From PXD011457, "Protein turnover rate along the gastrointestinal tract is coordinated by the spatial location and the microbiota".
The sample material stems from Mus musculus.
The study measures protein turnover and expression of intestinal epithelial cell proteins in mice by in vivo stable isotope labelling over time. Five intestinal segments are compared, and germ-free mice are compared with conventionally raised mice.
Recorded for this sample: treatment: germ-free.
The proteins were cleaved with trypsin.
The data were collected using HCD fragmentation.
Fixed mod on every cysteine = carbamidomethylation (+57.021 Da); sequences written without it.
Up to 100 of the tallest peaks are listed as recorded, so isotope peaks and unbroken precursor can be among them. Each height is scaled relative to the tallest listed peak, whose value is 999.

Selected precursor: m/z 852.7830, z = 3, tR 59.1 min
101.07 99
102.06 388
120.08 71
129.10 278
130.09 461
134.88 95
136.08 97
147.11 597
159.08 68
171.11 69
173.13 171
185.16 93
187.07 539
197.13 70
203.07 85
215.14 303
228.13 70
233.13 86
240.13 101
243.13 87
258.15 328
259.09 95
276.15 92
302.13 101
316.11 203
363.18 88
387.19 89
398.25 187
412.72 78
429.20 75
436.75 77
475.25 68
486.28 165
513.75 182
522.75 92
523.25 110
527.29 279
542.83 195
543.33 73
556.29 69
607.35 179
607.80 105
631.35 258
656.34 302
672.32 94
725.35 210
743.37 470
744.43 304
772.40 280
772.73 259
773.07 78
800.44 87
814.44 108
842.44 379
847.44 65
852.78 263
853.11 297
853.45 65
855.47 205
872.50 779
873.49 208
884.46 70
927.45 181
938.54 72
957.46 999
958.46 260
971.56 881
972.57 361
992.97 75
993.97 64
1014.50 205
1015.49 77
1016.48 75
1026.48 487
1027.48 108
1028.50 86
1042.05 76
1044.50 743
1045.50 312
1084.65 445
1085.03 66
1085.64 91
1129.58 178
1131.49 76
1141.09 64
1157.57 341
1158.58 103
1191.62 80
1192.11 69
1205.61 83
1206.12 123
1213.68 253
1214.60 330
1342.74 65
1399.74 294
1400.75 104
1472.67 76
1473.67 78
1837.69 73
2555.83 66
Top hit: RQLEESVDSLGEELVQLRAQEK (very strong)
Formula: C107H182N32O40
Theoretical neutral mass: 2555.3191 Da
Precursor error: +3.2 ppm
Cleavages seen: 18 of 21
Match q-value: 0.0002
Protein match: Kinesin-1 heavy chain (Kif5b, Q61768)
Residues: 658-679
Precursor neutral mass: 2555.327 Da
Fragment assignments:
ion	m/z
imm(Q)	101.07
imm(E)	102.06
y1-18	129.10
y1-17	130.09
y1	147.11
internal-GE-28	159.08
internal-LG	171.11
internal-GE	187.07
internal-DS	203.07
internal-LE-28	215.14
internal-VQ	228.13
internal-LE	243.13
y2-18	258.15
internal-EE	259.09
y2	276.15
internal-SVD	302.13
internal-GEE	316.11
b6-18^2	363.18
y3-17	387.19
b3	398.25
b7-18^2	412.72
internal-LGEE	429.20
y7^2	436.75
y4	475.25
y8^2	486.28
b9-18^2	513.75
b9^2	522.75
b9^2 13C	523.25
b4	527.29
y9^2	542.83
y9^2 13C	543.33
y10^2	607.35
b11^2	607.80
y5	631.35
b5	656.34
b12^2	672.32
b6-18	725.35
b6	743.37
y6	744.43
y14^2	800.44
a7	814.44
b7	842.44
precursor^3	852.78
precursor^3 13C	853.11
precursor^3 13C2	853.45
y7-17	855.47
y7	872.50
y7 13C	873.49
b8	957.46
b8 13C	958.46
y8	971.56
y8 13C	972.57
b9-18	1026.48
b9-18 13C	1027.48
b9	1044.50
b9 13C	1045.50
y9	1084.65
y9 13C	1085.64
a10	1129.58
b20^2	1141.09
b10	1157.57
b10 13C	1158.58
y21-18^2	1191.62
y21-18^2 13C	1192.11
b21^2	1205.61
b21^2 13C	1206.12
y10	1213.68
b11	1214.60
y11	1342.74
y12	1399.74
y12 13C	1400.75
b13	1472.67
b13 13C	1473.67